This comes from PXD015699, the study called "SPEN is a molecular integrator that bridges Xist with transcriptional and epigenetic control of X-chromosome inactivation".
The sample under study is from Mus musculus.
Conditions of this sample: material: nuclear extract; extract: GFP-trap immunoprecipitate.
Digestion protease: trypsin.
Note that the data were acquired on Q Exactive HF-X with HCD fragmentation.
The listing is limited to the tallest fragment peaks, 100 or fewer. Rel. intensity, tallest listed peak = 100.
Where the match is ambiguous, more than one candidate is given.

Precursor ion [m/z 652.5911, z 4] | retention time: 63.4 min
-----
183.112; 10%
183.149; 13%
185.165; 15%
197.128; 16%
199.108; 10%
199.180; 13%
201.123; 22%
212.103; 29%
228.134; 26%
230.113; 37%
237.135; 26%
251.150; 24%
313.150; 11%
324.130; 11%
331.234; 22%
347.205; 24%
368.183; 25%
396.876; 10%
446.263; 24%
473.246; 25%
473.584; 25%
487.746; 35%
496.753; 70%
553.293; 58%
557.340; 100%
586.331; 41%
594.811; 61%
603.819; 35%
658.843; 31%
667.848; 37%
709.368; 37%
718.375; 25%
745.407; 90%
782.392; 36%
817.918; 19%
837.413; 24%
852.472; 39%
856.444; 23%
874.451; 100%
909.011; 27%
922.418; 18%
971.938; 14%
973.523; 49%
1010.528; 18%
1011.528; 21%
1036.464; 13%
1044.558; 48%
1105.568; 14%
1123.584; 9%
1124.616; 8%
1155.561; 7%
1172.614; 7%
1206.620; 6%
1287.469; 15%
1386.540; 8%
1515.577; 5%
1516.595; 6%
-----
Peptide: HVM(+15.99)TLHVSALTQTQAVEGEIDLAK [very high]
Modifications: oxidation on M3
Formula: C112H187N31O38S
Explained intensity: 62%
Bond coverage: 13 of 23
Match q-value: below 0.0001
Protein: DNA replication licensing factor MCM5 (Mcm5, P49718)
Species: Mus musculus
Neutral mass: 2606.335 Da
Order not shown by the fragments: H1-V2, M3-H6, V7-A9, G18-I20, L22-K24
Peak assignments:
mz,ion
201.123,y2-NH3
212.103,internal-TQ-H2O
230.113,internal-TQ
237.135,b2
251.150,internal-LH
331.234,y3
368.183,b6^2
446.263,y4
487.746,b9-H2O^2
496.753,b9^2
553.293,b10^2
594.811,b11-H2O^2
603.819,b11^2
658.843,b12-H2O^2
667.848,b12^2
709.368,b13-H2O^2
718.375,b13^2
745.407,y7
782.392,b14^2
817.918,b15^2
856.444,y8-H2O
874.451,y8
973.523,y9
1044.558,y10
1172.614,y11
1206.620,b11